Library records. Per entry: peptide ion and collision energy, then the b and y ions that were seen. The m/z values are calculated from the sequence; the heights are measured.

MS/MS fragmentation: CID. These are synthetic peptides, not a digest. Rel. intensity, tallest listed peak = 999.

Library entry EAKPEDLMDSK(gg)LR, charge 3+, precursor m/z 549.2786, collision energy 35
175.119 [100] y1+
201.087 [60] b2+
213.621 [10] b4++
265.674 [30] y3++
278.142 [10] b5++
288.203 [470] y2+
309.190 [180] y4++
329.182 [30] b3+
335.656 [10] b6++
366.704 [320] y5++
392.198 [30] b7++
426.235 [20] b4+
432.224 [330] y6++
457.718 [50] b8++
488.766 [340] y7++
515.232 [80] b9++
530.341 [529] y3+
555.277 [30] b5+
558.747 [60] b10++
617.373 [420] y4+
659.327 [250] y10++
670.304 [260] b6+
679.816 [90] b11++
723.375 [230] y11++
732.400 [999] y5+
736.359 [50] b12++
758.893 [60] y12++
783.388 [220] b7+
863.440 [150] y6+
914.429 [40] b8+
1029.456 [40] b9+

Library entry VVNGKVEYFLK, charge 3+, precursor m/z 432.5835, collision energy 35
199.144 [70] b2+
492.282 [40] y8++
549.303 [999] y9++
598.837 [90] y10++

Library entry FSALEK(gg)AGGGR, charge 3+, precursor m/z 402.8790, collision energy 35
173.595 [20] y4++
209.114 [30] y5++
232.140 [20] y2+
235.108 [190] b2+
289.162 [180] y3+
306.145 [50] b3+
330.183 [300] y6++
346.183 [999] y4+
394.704 [140] y7++
395.708 [60] b6++
417.220 [559] y5+
419.229 [70] b4+
431.227 [120] b7++
451.246 [180] y8++
459.738 [50] b8++
486.765 [999] y9++
488.248 [60] b9++
530.281 [430] y10++
548.271 [220] b5+
659.358 [20] y6+
790.409 [20] b6+

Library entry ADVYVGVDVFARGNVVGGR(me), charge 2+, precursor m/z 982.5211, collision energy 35
449.203 [20] b4+
523.796 [10] y10++
548.271 [20] b5+
573.331 [300] y11++
605.293 [10] b6+
615.357 [10] y6+
630.844 [20] y12++
672.379 [50] y7+
680.378 [10] y13++
704.361 [10] b7+
708.889 [20] y14++
758.423 [20] y15++
819.388 [20] b8+
828.480 [10] y8+
839.955 [30] y16++
859.947 [10] b17++
889.489 [999] y17++
899.517 [10] y9+
918.457 [60] b9+
947.003 [20] y18++
1046.585 [10] y10+
1145.654 [30] y11+
1292.663 [30] b12+
1661.865 [30] b16+
1775.907 [30] b18+

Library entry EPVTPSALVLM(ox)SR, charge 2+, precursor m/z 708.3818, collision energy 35
262.151 [30] y2+
409.186 [320] y3+
427.219 [30] b4+
495.276 [290] y9++
522.270 [240] y4+
545.800 [190] y10++
595.334 [20] y11++
621.339 [170] y5+
643.860 [30] y12++
682.341 [10] b7+
734.423 [140] y6+
805.460 [80] y7+
892.492 [40] y8+
894.493 [20] b9+
989.545 [999] y9+
1090.593 [80] y10+
1189.661 [10] y11+